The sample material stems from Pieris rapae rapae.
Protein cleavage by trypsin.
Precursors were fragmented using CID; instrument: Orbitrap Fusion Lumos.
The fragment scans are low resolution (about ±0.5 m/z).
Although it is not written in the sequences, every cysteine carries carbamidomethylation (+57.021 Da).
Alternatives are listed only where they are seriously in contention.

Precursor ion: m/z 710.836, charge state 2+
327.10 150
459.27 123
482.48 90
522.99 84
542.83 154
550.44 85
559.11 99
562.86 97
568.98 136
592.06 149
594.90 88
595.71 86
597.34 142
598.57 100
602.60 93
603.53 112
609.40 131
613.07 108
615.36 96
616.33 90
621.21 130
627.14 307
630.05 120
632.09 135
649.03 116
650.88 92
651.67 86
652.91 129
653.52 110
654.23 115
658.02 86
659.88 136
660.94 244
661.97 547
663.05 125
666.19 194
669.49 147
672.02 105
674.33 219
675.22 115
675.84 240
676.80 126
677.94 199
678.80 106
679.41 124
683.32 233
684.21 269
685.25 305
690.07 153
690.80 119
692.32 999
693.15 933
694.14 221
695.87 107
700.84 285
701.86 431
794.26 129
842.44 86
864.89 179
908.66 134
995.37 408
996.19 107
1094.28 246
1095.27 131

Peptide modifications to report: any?
None.

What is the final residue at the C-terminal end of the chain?
It is arginine (R).

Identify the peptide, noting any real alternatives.
LNVVDCCTVQGR
Conf.: firm

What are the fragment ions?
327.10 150 b3
459.27 123 y4
482.48 90 unassigned
522.99 84 unassigned
542.83 154 unassigned
550.44 85 unassigned
559.11 99 unassigned
562.86 97 unassigned
568.98 136 unassigned
592.06 149 unassigned
594.90 88 unassigned
595.71 86 unassigned
597.34 142 y10 2+
598.57 100 unassigned
602.60 93 unassigned
603.53 112 unassigned
609.40 131 unassigned
613.07 108 unassigned
615.36 96 unassigned
616.33 90 unassigned
621.21 130 unassigned
627.14 307 unassigned
630.05 120 unassigned
632.09 135 unassigned
649.03 116 unassigned
650.88 92 unassigned
651.67 86 unassigned
652.91 129 unassigned
653.52 110 unassigned
654.23 115 y11 2+
658.02 86 unassigned
659.88 136 unassigned
660.94 244 unassigned
661.97 547 unassigned
663.05 125 unassigned
666.19 194 unassigned
669.49 147 unassigned
672.02 105 unassigned
674.33 219 unassigned
675.22 115 unassigned
675.84 240 unassigned
676.80 126 unassigned
677.94 199 unassigned
678.80 106 unassigned
679.41 124 unassigned
683.32 233 unassigned
684.21 269 b6-NH3
685.25 305 unassigned
690.07 153 unassigned
690.80 119 unassigned
692.32 999 unassigned
693.15 933 unassigned
694.14 221 unassigned
695.87 107 unassigned
700.84 285 unassigned
701.86 431 precursor-H2O 2+
794.26 129 unassigned
842.44 86 unassigned
864.89 179 unassigned
908.66 134 unassigned
995.37 408 y8
996.19 107 y8 isotope
1094.28 246 y9
1095.27 131 y9 isotope

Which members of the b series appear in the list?
b3.

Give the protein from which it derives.
Dynein-1, subspecies f (PIBRA_LOCUS6970, A0A9P0TGY2, Pieris brassicae), residues 1917 to 1928 (other genes whose proteins hold it: 1).

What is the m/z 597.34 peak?
m/z 597.34, ion y10 2+, the last 10 residues (VVDCCTVQGR), charge 2+.